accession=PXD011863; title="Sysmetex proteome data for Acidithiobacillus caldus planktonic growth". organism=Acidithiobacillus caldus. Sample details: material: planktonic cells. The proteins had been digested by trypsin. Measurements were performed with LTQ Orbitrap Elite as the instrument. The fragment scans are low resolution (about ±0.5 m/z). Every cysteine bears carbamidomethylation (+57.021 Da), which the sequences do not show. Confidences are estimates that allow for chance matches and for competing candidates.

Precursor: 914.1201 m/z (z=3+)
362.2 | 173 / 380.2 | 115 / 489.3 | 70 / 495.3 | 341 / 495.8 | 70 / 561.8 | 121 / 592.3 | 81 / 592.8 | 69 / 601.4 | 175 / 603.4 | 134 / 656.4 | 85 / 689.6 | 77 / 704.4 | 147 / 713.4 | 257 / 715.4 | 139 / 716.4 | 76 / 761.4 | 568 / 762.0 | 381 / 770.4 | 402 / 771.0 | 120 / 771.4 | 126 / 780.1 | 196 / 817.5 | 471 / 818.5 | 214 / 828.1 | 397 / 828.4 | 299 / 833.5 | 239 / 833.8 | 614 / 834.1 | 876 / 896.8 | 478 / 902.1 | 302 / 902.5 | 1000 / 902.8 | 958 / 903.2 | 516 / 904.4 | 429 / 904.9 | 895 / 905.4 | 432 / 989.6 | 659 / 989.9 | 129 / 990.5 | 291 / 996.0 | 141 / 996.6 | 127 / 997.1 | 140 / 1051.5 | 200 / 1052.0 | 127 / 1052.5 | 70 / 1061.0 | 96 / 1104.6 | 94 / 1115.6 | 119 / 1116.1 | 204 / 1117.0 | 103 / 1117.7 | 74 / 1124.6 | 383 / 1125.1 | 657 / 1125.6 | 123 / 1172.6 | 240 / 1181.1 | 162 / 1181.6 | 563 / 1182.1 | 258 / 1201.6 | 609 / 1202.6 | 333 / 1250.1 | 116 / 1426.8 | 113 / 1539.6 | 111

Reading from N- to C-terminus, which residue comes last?
Lysine, i.e. K.

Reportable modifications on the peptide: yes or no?
Modifications to report: none.

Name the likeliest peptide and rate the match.
ELHLEQERYLNNPDGDTINWRK [near certain]

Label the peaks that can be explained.
362.2: b3-H2O; 380.2: b3; 489.3: y3; 495.3: y8^2; 601.4: y10^2; 603.4: y4; 656.4: b10^2; 704.4: b11-H2O^2; 713.4: b11^2; 715.4: y12^2; 761.4: b12-H2O^2; 770.4: b12^2; 817.5: y6; 818.5: y6 iso1; 833.8: y20^3; 904.9: b15^2; 989.6: y8; 996.0: y16^2; 1104.6: y9; 1115.6: y18-H2O^2; 1117.7: b19-H2O^2; 1124.6: y18^2; 1181.1: y19^2; 1201.6: y10; 1202.6: y10 iso1; 1539.6: b12

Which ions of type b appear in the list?
b3, b10, b11, b12 and b15.

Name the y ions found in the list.
y3, y4, y6, y8, y9, y10, y12, y16, y18, y19 and y20.